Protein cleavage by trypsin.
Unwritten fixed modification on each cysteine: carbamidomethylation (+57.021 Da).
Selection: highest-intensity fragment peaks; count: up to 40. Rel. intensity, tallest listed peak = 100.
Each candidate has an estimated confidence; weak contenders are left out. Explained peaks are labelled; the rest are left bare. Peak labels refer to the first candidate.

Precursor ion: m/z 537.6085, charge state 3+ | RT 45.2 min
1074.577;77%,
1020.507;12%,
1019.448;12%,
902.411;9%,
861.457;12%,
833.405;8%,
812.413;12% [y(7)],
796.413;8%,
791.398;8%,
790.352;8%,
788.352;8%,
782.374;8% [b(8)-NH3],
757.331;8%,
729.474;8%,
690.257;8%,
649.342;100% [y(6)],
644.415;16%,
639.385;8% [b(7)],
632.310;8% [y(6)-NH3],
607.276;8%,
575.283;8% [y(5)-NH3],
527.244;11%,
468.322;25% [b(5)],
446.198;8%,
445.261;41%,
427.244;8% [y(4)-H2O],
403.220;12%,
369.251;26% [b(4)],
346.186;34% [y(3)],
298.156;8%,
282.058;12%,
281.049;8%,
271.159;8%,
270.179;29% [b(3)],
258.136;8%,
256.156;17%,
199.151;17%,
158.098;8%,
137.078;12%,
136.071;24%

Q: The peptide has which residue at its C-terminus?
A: Arginine, symbol R.

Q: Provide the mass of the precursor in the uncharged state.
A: From (m/z − 1.00728) × 3 we get 1609.804 Da.

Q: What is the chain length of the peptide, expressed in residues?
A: Length: 15 residues.

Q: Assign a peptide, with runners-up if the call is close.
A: IGVVVGNCYGFVGNR
Match confidence: confident, 99%
Not ruled out: nothing close